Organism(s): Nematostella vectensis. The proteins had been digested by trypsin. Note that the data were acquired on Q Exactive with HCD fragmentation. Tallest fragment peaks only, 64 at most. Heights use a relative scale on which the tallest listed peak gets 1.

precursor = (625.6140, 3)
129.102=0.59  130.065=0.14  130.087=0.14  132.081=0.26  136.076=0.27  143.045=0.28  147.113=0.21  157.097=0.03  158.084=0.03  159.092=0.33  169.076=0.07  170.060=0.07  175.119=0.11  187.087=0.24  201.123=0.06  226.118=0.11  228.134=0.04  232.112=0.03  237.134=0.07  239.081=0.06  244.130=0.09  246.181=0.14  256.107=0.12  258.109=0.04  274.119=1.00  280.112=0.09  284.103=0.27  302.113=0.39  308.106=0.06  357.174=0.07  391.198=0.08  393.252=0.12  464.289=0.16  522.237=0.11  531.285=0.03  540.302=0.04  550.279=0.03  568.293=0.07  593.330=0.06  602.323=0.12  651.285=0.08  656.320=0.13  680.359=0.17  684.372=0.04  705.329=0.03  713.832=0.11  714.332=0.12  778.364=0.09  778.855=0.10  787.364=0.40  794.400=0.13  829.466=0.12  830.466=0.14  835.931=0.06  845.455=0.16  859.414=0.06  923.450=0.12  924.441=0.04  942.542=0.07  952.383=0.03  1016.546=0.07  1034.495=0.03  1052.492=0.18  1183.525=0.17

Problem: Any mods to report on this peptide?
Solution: No modifications to list.

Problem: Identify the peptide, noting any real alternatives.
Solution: DWFDKMEENSEAFVK
Confidence: near certain

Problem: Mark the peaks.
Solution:
* 129.102 = y1-H2O
* 130.087 = y1-NH3
* 147.113 = y1
* 159.092 = W immonium
* 244.130 = internal DK
* 246.181 = y2
* 274.119 = a2
* 284.103 = b2-H2O
* 302.113 = b2
* 391.198 = internal FDK
* 393.252 = y3
* 464.289 = y4
* 522.237 = internal FDKM
* 593.330 = y5
* 656.320 = y11^2
* 680.359 = y6
* 705.329 = y12-NH3^2
* 713.832 = y12^2
* 714.332 = y12^2 13C
* 778.364 = y13-H2O^2
* 778.855 = y13-NH3^2
* 787.364 = y13^2
* 794.400 = y7
* 923.450 = y8
* 952.383 = b7
* 1034.495 = y9-H2O
* 1052.492 = y9
* 1183.525 = y10

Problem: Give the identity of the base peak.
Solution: m/z 274.119 is due to a2, that is, the first 2 residues (DW), charge 1+, minus CO.

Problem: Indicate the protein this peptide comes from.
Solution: Serine/threonine-protein phosphatase 2A activator (NEMVEDRAFT_v1g175766, A7SZJ1), residues 97 to 111.

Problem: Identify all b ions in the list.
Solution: b2 and b7.